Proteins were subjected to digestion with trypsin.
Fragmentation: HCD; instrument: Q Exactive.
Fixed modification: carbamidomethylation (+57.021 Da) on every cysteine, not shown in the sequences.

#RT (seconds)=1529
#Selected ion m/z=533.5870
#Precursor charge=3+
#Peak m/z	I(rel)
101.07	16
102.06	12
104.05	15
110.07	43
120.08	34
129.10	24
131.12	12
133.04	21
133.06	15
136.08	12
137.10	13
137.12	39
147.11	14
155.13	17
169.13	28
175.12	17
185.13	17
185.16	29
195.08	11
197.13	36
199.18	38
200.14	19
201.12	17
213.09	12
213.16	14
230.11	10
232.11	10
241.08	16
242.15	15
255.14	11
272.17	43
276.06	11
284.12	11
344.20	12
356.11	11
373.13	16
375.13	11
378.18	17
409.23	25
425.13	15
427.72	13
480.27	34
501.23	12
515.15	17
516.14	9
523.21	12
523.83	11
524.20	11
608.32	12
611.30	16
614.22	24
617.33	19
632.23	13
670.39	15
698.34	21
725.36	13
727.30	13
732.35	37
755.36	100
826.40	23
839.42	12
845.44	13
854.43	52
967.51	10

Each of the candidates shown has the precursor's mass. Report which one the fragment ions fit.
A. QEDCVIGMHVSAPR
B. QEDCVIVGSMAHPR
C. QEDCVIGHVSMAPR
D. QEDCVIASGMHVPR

Selected: B, QEDCVIVGSMAHPR.

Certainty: 99%
Peaks accounted for: [(175.12, "y1"), (272.17, "y2"), (409.23, "y3"), (480.27, "y4"), (611.30, "y5"), (698.34, "y6"), (755.36, "y7"), (378.18, "y7 2+"), (854.43, "y8"), (427.72, "y8 2+"), (967.51, "y9"), (373.13, "b3"), (632.23, "b5"), (255.14, "y2-NH3"), (241.08, "b2-NH3"), (356.11, "b3-NH3"), (515.15, "b4-H2O"), (516.14, "b4-NH3"), (614.22, "b5-H2O"), (727.30, "b6-H2O"), (101.07, "a1"), (230.11, "a2"), (185.16, "internal VI-CO"), (213.16, "internal VI"), (276.06, "internal DC"), (375.13, "internal DCV"), (102.06, "imm. E"), (104.05, "imm. M"), (110.07, "imm. H"), (133.04, "imm. C(cam)")]